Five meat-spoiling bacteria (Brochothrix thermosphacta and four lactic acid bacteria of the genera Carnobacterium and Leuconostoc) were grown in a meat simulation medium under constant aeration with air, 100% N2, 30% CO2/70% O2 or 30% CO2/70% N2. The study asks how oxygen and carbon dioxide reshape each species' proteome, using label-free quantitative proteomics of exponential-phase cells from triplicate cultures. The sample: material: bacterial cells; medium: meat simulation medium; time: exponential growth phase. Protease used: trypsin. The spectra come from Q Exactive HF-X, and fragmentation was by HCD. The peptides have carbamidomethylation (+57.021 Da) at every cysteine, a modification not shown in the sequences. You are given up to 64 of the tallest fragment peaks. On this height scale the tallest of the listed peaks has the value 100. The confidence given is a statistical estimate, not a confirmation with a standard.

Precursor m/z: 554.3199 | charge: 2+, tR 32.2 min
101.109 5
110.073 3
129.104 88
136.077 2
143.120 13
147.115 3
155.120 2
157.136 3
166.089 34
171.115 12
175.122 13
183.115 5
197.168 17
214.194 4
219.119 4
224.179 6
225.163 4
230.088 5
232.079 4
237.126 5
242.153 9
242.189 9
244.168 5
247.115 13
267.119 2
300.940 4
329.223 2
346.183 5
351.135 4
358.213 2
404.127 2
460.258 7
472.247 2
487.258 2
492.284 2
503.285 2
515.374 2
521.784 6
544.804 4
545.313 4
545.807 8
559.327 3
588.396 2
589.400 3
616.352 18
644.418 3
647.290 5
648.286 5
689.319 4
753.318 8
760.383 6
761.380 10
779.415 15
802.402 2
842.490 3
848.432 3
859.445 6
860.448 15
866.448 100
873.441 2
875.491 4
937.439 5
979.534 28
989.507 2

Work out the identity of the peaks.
[(866.448, "y8"), (979.534, "y9"), (616.352, "y6"), (779.415, "y7"), (175.122, "y1"), (242.189, "b2"), (545.807, "prec-NH3 2+"), (460.258, "y4"), (224.179, "b2-H2O"), (101.109, "a1"), (545.313, "prec-H2O 2+"), (214.194, "a2"), (225.163, "b2-NH3"), (559.327, "y5"), (848.432, "y8-H2O"), (136.077, "Y immonium"), (329.223, "b3"), (492.284, "b4")]

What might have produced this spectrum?
KISYGVGVER (0.99)
Likely interfering peptide: VM[Oxidation]VICENPK, 2+, precursor 553.28. Ions: y1 147.115, y2 244.168, b2 247.115, b3 346.183, y3 358.213, y4 487.258, y5 647.290, y7 859.445